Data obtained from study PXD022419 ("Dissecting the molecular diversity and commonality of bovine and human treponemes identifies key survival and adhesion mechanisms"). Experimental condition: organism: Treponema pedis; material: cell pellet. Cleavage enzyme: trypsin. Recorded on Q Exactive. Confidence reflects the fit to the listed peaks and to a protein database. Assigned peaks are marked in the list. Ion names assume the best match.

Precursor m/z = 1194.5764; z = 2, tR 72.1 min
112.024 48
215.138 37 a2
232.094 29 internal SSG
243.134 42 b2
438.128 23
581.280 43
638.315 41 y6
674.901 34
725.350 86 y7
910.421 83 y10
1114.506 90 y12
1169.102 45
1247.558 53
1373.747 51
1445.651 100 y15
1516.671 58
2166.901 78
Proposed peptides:
1) LESSGLGDIASLMGFGGASGPSYSK: good, 90%
Molecular formula: C103H162N26O37S | Calculated monoisotopic mass: 2387.1315 Da | Share of listed intensity explained: 54% | Observed mass: 2387.138 Da